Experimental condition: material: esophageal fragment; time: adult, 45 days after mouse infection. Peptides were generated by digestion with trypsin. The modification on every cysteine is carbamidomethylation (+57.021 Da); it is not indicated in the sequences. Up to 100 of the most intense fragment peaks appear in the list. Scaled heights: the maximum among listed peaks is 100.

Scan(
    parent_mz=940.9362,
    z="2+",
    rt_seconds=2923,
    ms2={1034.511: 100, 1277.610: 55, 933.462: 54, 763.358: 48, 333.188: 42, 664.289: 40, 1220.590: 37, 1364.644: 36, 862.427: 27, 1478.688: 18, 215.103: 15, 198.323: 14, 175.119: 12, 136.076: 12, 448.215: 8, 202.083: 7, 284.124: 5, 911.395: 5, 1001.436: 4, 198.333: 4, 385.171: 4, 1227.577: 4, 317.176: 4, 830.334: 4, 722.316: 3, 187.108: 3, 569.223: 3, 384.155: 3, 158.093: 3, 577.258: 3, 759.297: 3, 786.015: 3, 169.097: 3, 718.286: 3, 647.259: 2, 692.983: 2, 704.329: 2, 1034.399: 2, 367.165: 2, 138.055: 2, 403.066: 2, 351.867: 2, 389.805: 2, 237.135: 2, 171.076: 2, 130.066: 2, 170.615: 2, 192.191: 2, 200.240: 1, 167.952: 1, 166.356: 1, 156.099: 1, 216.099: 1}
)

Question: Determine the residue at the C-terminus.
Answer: R = arginine.

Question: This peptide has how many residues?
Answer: Residue count: 18.

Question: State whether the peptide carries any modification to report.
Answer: No modifications to list.

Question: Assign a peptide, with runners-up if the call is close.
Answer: VDSTNSGWTAVVSEDGTR - near certain, 99%

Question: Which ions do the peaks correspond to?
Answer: 158.093 y1-NH3, 175.119 y1, 187.108 a2, 202.083 internal NS, 215.103 b2, 216.099 internal TN, 284.124 b3-H2O, 333.188 y3, 385.171 b4-H2O, 448.215 y4, 577.258 y5, 647.259 y6-NH3, 664.289 y6, 763.358 y7, 830.334 b8-NH3, 862.427 y8, 933.462 y9, 1001.436 b10-H2O, 1034.511 y10, 1220.590 y11, 1277.610 y12, 1364.644 y13, 1478.688 y14

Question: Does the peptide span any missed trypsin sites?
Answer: No site was missed.

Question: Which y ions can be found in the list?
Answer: y1, y3, y4, y5, y6, y7, y8, y9, y10, y11, y12, y13 and y14.

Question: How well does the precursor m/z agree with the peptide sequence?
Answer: Using the theoretical m/z of 940.9347, one obtains an error of +1.6 ppm.

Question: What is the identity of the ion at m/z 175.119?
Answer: The signal at m/z 175.119 corresponds to y1, namely the last residue (R), charge 1+.